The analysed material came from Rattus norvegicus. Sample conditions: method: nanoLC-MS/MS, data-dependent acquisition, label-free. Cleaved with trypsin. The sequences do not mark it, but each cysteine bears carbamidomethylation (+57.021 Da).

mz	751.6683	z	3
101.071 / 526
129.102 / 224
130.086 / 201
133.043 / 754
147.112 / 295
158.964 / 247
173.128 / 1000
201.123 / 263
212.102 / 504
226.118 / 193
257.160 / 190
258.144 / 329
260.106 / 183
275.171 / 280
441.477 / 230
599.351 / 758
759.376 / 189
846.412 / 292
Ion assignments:
101.071 Q immonium
129.102 y1-H2O
130.086 y1-NH3
133.043 C(cam) immonium
147.112 y1
173.128 a2
201.123 b2
212.102 int PN
257.160 y2-H2O
258.144 b3
260.106 int CV
275.171 y2
599.351 y5
759.376 y6
846.412 y7
Rank 1: SIGTCVELCSGDQSCPNIQK (probable)
Modifications: only the fixed ones
Precursor error: -1.8 ppm
Bonds covered: 7 of 19
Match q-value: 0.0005
Precursor neutral mass: 2251.983 Da
Residues whose order the peaks leave open: S1-I2, T4-Q13, P16-I18